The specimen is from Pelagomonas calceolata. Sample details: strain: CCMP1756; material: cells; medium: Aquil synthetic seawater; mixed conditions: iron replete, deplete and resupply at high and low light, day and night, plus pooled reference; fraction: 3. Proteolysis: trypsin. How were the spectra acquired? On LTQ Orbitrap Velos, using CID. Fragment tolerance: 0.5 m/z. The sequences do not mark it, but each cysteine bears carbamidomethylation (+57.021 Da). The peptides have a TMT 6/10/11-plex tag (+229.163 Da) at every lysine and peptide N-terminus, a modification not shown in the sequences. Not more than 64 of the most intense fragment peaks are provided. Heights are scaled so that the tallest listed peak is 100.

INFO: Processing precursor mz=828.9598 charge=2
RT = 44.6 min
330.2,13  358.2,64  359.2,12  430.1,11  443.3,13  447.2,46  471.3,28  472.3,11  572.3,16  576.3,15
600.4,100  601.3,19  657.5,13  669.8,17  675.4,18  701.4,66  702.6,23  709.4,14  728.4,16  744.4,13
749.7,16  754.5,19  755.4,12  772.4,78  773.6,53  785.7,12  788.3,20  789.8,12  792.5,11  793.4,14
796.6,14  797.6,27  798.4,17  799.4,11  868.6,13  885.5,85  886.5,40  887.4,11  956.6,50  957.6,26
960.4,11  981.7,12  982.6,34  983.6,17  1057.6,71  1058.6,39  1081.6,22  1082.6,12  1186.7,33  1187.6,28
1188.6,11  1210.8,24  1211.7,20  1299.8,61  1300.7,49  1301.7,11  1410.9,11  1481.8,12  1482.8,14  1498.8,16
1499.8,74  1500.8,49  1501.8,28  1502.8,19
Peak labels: y4 at 447.2 | y5 at 576.3 | y6 at 675.4 | y8 at 885.5 | y9 at 956.6 | y10 at 1057.6 | y11 at 1186.7 | y12 at 1299.8 | b1 at 358.2 | b2 at 471.3 | b3 at 600.4 | b4 at 701.4 | b5 at 772.4 | b7 at 982.6 | b8 at 1081.6 | b9 at 1210.8 | b12 at 1482.8 | b5-H2O at 754.5 | a1 at 330.2 | a3 at 572.3 | a2 or y8²⁺ at 443.3 | b1 isotope at 359.2 | b2 isotope at 472.3 | b3 isotope at 601.3 | b4 isotope at 702.6 | y8 isotope at 886.5 | y9 isotope at 957.6 | b7 isotope at 983.6 | y10 isotope at 1058.6 | b8 isotope at 1082.6 | y11 isotope at 1187.6 | b9 isotope at 1211.7 | y12 isotope at 1300.7
Plausible peptides:
* QLETAPIVEQGSR | firm, 99%
Modified residues: only the fixed ones; Chemical formula: C68[13C]4H122N19[15N]O24; Mass error: +0.3 ppm; Matched intensity: 67%; Protein: Histidine kinase (PECAL_1P21710, A0A8J2SC47); Protein's organism: Pelagomonas calceolata; Neutral mass: 1655.905 Da